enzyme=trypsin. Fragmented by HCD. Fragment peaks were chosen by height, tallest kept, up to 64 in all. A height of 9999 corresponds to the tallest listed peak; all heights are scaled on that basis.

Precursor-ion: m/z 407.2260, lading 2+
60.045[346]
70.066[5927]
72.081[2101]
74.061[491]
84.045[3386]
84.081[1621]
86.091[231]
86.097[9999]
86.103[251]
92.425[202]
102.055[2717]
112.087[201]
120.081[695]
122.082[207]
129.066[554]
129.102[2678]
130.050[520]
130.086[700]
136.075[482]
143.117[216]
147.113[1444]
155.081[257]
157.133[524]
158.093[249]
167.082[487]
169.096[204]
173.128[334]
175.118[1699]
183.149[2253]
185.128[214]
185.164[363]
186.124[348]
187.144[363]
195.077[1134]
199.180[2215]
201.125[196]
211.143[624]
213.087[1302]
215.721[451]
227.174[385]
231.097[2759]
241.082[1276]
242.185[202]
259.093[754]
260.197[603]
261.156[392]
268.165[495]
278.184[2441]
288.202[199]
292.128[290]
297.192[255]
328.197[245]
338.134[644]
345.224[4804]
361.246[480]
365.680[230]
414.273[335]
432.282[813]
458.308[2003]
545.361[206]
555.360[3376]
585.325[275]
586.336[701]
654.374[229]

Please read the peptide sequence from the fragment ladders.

Precursor m/z 407.2260, charge 2+, neutral mass 812.437 Da.

The y series is read from the C-terminus and starts from water plus a proton (19.018):
y1 175.118: +156.100 = R
y2 288.202: +113.084 = L/I
y3 345.224: +57.022 = G
y4 458.308: +113.084 = L/I
y5 555.360: +97.052 = P
Gap between the last y ion and the whole peptide (MH+): 258.08 = a gap consistent with E + E

Combined: {258.08}PLGLR. These steps give only the mass of each gap. I and L are not distinguished.

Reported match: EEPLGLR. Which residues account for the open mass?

EE accounts for the 258.08 gap (calc. 258.085).
Total: 812.439 Da calculated, 812.437 Da from the precursor.

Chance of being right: 0.99
Fragment annotation:
  175.118 y1
  288.202 y2
  345.224 y3
  458.308 y4
  555.360 y5
  278.184 y5²⁺
  259.093 b2
  158.093 y1-NH3
  328.197 y3-NH3
  241.082 b2-H2O
  338.134 b3-H2O
  102.055 a1
  231.097 a2
  183.149 PL-CO internal
  211.143 PL internal
  268.165 PLG internal
  70.066 immonium P
  84.045 immonium E-H2O
  86.097 immonium L/I
  112.087 immonium R-NH3